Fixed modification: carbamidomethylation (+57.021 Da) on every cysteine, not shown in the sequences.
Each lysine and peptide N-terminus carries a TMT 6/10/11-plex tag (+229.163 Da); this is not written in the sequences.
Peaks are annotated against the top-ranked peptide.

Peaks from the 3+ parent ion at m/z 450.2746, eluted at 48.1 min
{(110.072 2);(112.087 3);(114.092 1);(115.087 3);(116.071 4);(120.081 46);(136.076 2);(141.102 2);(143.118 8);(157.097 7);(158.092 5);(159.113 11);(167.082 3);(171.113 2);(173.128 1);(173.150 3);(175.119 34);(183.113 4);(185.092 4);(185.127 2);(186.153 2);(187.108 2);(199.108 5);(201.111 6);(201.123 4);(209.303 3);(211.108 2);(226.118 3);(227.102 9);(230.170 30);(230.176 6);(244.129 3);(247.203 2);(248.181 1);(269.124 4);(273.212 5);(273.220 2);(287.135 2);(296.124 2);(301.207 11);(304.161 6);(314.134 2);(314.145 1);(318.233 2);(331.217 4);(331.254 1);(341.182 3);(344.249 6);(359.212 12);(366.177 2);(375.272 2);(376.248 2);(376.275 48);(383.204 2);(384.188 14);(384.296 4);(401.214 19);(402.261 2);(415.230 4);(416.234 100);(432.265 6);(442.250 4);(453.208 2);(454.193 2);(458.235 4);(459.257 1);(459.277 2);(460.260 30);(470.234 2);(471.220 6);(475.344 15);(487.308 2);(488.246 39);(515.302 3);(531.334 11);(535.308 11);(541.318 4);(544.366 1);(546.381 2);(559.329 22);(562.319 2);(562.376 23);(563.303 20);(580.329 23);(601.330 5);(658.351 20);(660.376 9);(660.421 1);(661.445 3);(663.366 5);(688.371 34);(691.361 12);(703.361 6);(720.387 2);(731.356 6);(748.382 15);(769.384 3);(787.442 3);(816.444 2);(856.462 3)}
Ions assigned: whole tag = 230.170; a1 = 331.217; b1 = 359.212; y1 = 376.275; a2 = 432.265; b2-H2O = 442.250; b2 = 460.260; y2 = 475.344; a3 = 531.334; b3-H2O = 541.318; y3-H2O = 544.366; b3 = 559.329; y3 = 562.376; a4 = 660.376; y4 = 661.445; b4 = 688.371; b5 = 787.442; b6-H2O = 856.462
Potential peptides:
- ETVEVSVK	99%
Modifications: only the fixed ones
Chemical formula: C54[13C]8H107N11[15N]2O19
Calculated monoisotopic mass: 1347.8015 Da
Mass error: +0.3 ppm
Matched intensity: 31%
Taxon: Homo sapiens
Stretches of unproven order: none
Looks chimeric with: ADFQGISPER [z=3] - y1 = 175.119; y2 = 304.161; y3 = 401.214; b2 = 416.234; y4 = 488.246; b3 = 563.303; y5 = 601.330; y6 = 658.351; b4 = 691.361; b5 = 748.382

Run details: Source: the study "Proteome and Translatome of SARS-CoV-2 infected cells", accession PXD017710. Organism: Homo sapiens. Sample details: run type: fraction series; material: cells; fraction: 3. The proteins were cleaved with trypsin. Setup: Q Exactive HF, HCD.